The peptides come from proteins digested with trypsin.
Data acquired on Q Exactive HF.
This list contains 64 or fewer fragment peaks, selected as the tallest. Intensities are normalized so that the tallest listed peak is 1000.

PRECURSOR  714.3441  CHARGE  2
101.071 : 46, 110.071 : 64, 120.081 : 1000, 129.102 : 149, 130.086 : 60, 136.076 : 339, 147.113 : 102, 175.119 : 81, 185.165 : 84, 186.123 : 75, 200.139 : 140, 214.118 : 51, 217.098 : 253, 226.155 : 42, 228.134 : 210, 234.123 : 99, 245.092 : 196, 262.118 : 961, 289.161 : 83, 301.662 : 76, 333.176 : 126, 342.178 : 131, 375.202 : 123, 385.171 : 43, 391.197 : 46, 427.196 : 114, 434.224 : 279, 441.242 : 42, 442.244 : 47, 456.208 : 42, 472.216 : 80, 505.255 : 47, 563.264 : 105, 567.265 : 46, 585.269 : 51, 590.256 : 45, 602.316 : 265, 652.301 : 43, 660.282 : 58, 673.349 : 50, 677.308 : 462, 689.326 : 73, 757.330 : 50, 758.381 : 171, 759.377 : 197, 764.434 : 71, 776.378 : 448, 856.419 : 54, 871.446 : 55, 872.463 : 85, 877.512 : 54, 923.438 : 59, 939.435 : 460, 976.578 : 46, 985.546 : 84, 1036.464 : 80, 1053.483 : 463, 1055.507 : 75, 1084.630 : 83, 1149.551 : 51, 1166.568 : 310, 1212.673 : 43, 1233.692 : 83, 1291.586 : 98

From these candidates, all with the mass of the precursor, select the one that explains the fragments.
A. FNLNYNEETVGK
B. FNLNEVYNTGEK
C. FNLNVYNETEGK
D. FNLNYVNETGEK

The peptide is FNLNYVNETGEK (D).

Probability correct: 99%
Peak identities: 147.113 y1, 333.176 y3, 434.224 y4, 563.264 y5, 677.308 y6, 776.378 y7, 939.435 y8, 1053.483 y9, 1166.568 y10, 262.118 b2, 375.202 b3, 652.301 b5, 129.102 y1-H2O, 130.086 y1-NH3, 660.282 y6-NH3, 1036.464 y9-NH3, 245.092 b2-NH3, 472.216 b4-NH3, 234.123 a2, 186.123 int VN-CO, 200.139 int NL-CO, 214.118 int VN, 228.134 int NL, 342.178 int NLN, 391.197 int LNY, 120.081 imm(F), 136.076 imm(Y)